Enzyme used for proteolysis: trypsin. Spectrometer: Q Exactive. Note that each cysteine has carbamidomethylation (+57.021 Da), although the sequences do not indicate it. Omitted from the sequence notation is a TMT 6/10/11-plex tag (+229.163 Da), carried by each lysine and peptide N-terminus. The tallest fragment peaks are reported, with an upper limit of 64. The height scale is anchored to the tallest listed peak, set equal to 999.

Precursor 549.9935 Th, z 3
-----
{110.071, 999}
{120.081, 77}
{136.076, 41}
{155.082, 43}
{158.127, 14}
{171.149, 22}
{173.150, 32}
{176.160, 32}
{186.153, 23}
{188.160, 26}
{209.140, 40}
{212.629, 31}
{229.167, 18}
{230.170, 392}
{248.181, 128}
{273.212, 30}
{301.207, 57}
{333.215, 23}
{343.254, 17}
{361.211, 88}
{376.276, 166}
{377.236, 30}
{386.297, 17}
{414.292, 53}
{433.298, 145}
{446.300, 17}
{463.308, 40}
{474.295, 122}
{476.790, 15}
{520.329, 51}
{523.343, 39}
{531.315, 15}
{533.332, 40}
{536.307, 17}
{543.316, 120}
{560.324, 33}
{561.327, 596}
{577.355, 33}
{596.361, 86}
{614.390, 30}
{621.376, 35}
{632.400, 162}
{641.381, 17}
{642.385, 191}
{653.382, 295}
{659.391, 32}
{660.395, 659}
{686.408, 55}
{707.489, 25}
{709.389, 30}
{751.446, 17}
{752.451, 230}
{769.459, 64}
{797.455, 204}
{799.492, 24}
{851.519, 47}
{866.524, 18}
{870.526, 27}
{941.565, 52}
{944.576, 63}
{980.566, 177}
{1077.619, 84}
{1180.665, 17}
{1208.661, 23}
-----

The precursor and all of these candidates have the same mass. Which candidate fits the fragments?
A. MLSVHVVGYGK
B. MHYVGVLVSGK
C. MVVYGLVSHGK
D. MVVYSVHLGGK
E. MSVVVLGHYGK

The answer is MLSVHVVGYGK, option A. How many b and y ions match? 11 for A, 4 for B, 3 for C, 3 for D and 4 for E.

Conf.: 99%
Fragment ions:
110.071: imm. H
136.076: imm. Y
230.170: whole tag
333.215: a1
361.211: b1
376.276: y1
433.298: y2
446.300: a2
474.295: b2
533.332: a3
543.316: b3-H2O
561.327: b3
596.361: y3
632.400: a4
642.385: b4-H2O
653.382: y4
660.395: b4
752.451: y5
769.459: a5
797.455: b5
851.519: y6